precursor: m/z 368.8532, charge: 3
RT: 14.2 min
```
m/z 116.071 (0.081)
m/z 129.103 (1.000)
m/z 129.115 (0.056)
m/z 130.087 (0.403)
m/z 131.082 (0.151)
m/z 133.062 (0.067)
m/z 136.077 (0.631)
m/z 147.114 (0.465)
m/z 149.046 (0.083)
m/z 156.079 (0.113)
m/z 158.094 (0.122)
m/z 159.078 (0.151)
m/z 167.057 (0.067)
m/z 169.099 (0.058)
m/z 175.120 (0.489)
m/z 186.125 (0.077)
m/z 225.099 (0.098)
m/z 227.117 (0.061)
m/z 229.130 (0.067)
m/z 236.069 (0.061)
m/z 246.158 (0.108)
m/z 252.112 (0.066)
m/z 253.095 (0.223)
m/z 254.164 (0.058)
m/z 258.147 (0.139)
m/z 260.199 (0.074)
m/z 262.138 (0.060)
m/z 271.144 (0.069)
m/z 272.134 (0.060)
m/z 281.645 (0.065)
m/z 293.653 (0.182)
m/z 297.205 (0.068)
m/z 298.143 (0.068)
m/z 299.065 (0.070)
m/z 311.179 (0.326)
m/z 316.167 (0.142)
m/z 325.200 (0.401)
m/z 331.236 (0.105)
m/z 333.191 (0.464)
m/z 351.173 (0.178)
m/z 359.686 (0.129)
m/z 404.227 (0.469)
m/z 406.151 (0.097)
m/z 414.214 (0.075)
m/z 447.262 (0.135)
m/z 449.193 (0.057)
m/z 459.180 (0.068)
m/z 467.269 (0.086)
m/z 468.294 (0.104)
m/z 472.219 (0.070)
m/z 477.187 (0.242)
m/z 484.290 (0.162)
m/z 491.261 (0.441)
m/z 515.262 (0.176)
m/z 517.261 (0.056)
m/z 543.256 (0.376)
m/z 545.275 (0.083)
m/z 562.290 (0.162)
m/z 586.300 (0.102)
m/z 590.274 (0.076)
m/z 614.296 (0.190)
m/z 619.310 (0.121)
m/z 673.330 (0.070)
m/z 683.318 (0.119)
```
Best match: AGREEASASAR
Confidence in the match: 0.99
Modified residues: none
Elemental formula: C42H73N17O18
Mass error: +5.3 ppm
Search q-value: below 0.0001
Precursor neutral mass: 1103.538 Da
Residues whose order the peaks leave open: G2-E4
Peak assignments:
ion	m/z
y1	175.12
y4	404.23
y3	333.19
y5	491.26
b5	543.26
b6	614.30
b7^2+	351.17
a5	515.26
y6	562.29
y3-NH3	316.17
y1-NH3	158.09
b7-H2O	683.32
y2	246.16
a6	586.30
y6-NH3	545.28
b4	414.21
int(GREE)	472.22
y7-H2O	673.33
y2-NH3	229.13
b5^2+	272.13
y10^2+	517.26
imm. R	129.12

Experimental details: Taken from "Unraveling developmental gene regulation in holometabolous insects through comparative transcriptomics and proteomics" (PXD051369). Source species: Bombyx mori. Sample conditions: material: whole animal; time: egg, freshly laid (white); stage: egg. The protein sample was treated with trypsin for digestion. Mass spectrometer: Orbitrap Exploris 480. Fragmentation method: HCD.